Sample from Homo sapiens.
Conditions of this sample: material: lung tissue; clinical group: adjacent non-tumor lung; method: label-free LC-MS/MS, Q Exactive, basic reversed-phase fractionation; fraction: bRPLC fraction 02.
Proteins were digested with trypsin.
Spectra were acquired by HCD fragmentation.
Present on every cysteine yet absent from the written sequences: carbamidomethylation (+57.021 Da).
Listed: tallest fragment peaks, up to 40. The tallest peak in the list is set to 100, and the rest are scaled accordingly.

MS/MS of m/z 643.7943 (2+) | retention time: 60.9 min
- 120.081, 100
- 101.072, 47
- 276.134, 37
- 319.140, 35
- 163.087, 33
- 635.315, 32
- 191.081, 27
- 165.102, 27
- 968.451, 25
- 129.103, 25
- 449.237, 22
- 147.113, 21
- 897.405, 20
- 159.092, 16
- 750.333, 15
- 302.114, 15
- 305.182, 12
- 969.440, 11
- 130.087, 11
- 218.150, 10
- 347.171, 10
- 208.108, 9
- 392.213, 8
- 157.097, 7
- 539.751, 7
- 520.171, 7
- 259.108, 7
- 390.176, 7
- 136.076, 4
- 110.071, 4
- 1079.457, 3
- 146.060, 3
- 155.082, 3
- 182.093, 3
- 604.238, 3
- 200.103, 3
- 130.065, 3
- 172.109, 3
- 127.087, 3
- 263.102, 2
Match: (+43.01)-FQAFDWGSSAK
P(correct): 99%
Next best: n/a
Monoisotopic mass: 1285.5728 Da | Share of listed intensity explained: 77% | Backbone bonds with an ion: 9 of 10 | From protein: Lysosomal acid lipase/cholesteryl ester hydrolase (LIPA, P38571) | Order not fixed by the main ion series: F4-D5
Assigned peaks: {"101.072": "imm Q", "120.081": "imm F", "129.103": "y1-H2O", "130.087": "y1-NH3", "147.113": "y1", "159.092": "imm W", "163.087": "a1", "172.109": "internal QA-CO", "191.081": "b1", "200.103": "internal QA", "218.150": "y2", "263.102": "internal FD", "302.114": "b2-NH3", "305.182": "y3", "319.140": "b2", "347.171": "internal QAF", "390.176": "b3", "392.213": "y4", "449.237": "y5", "539.751": "y10-H2O²⁺", "635.315": "y6", "897.405": "y8", "968.451": "y9"}